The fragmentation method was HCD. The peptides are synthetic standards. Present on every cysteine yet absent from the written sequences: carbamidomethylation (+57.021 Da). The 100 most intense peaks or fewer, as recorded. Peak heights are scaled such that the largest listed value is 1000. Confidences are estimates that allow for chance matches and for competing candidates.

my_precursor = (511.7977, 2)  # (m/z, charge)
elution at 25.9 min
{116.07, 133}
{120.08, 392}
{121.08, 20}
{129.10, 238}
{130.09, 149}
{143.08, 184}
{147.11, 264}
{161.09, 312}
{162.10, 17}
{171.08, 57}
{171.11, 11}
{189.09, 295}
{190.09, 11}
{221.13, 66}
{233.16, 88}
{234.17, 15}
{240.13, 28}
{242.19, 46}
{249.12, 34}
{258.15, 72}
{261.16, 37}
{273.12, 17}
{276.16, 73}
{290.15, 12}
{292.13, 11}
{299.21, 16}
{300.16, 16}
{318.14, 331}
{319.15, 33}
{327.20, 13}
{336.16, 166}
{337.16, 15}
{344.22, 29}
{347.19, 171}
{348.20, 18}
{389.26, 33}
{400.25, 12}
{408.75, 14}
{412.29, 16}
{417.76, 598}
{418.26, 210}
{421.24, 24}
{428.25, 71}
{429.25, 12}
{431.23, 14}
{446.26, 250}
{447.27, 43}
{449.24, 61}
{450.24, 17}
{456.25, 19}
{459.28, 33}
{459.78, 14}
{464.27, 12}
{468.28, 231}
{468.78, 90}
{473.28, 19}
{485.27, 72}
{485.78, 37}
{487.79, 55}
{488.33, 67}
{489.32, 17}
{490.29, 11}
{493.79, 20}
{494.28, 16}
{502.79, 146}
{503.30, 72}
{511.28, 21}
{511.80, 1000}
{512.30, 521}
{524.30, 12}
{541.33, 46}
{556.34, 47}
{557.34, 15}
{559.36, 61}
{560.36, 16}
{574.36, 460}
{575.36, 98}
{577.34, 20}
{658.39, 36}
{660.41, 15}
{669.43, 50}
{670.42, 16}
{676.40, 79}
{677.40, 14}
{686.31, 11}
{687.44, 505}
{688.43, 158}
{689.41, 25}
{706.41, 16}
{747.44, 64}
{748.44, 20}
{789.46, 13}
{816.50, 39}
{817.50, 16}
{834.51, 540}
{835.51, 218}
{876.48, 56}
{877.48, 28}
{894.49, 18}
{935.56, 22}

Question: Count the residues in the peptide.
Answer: Residue count: 9.

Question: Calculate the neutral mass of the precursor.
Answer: The neutral mass is 1021.581 Da, from (m/z − 1.00728) × 2.

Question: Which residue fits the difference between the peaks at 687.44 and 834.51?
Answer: Gap 147.07: phenylalanine (F), residue mass 147.07.

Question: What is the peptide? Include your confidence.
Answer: STFLKVAEK (prob. 0.99)

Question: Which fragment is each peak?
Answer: prec 2+ 511.80; y7 2+ 417.76; y7 834.51; prec 2+ isotope 512.30; y6 687.44; y5 574.36; imm F 120.08; b3-H2O 318.14; a2 161.09; b2 189.09; y1 147.11; y4 446.26; y1-H2O 129.10; y8 2+ 468.28; y7 isotope 835.51; y7 2+ isotope 418.26; y3 347.19; b3 336.16; y1-NH3 130.09; prec-H2O 2+ 502.79; y5 isotope 575.36; y8 2+ isotope 468.78; internal FL-CO 233.16; b6 676.40; y2 276.16; y2-H2O 258.15; prec-H2O 2+ isotope 503.30; y4-H2O 428.25; internal FLKV 488.33; internal TF-CO 221.13; b7 747.44; b4 449.24; b2-H2O 171.08; b8 876.48; y6-H2O 669.43; y5-H2O 556.34; internal LK 242.19; y4 isotope 447.27; y7-H2O 816.50; internal FL 261.16; b6-H2O 658.39; internal TF 249.12; y8-H2O 2+ 459.28; internal FLK 389.26; b3-H2O isotope 319.15; y6 2+ 344.22; b8 isotope 877.48; a4 421.24; y8 935.56; imm F isotope 121.08; b7 isotope 748.44; b5 577.34; y3 isotope 348.20; a2 isotope 162.10; internal LKVA 412.29; y7-H2O isotope 817.50; internal VAE 300.16; internal KVA 299.21; internal FL-CO isotope 234.17; b3 isotope 337.16; b4-H2O 431.23; y7-H2O 2+ 408.75; b6 isotope 677.40; y4-H2O isotope 429.25; internal VA 171.11; b2 isotope 190.09

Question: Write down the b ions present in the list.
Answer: b2, b3, b4, b5, b6, b7 and b8.